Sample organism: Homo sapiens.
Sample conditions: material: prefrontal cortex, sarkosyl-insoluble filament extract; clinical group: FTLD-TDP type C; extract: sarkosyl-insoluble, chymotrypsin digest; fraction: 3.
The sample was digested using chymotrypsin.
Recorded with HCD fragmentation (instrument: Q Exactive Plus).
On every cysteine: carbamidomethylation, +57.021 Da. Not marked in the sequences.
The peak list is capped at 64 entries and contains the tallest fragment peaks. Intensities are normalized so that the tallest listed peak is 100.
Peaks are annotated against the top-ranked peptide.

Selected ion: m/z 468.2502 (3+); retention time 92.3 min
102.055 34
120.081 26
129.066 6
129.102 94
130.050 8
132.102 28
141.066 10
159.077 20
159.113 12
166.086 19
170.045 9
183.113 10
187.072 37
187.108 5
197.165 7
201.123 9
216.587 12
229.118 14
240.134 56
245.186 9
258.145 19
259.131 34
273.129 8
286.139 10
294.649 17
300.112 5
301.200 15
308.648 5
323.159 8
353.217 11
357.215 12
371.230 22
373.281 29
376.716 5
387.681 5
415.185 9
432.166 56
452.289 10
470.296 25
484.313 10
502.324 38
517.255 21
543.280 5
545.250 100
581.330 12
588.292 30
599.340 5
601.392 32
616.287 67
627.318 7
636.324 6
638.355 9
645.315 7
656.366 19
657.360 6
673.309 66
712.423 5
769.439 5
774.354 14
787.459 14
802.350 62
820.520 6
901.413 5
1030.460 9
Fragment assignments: 132.102 [y1 +L]; 245.186 [y2 +L]; 373.281 [y3 +K]; 502.324 [y4 +E]; 601.392 [y5 +V]; 301.200 [y5(2+)]; 787.459 [y7 +GE]; 432.166 [b3 +CRD]; 216.587 [b3(2+)]; 545.250 [b4 +L]; 273.129 [b4(2+)]; 616.287 [b5 +A]; 308.648 [b5(2+)]; 673.309 [b6 +G]; 802.350 [b7 +E]; 901.413 [b8 +V]; 1030.460 [b9 +E]; 636.324 [b11(2+) +KL]; 484.313 [y4-H2O]; 712.423 [y6-H2O]; 769.439 [y7-H2O]; 300.112 [b2-NH3]; 627.318 [b11-H2O(2+)]; 517.255 [a4]; 588.292 [a5]; 645.315 [a6]; 774.354 [a7]; 129.066 [internal-AG]; 159.077 [internal-GE-CO]; 187.072 [internal-GE]; 201.123 [internal-DL-CO]; 229.118 [internal-DL]; 240.134 [internal-EK-H2O]; 258.145 [internal-EK]; 286.139 [internal-GEV]; 353.217 [internal-EKL-H2O]; 357.215 [internal-VEK]; 371.230 [internal-EKL]; 415.185 [internal-GEVE]; 470.296 [internal-VEKL]; 102.055 [imm. E]
Candidates: {"CRDLAGEVEKLL": 0.99}
PTMs: only the fixed ones
Monoisotopic mass: 1401.7286 Da
Precursor mass error: +0.1 ppm
Cleavages seen: 9 of 11
From protein: AP-1 complex subunit gamma-1 (AP1G1, O43747)
Protein positions: 135-146
Taxon: Homo sapiens
Termini: one end was not made by the enzyme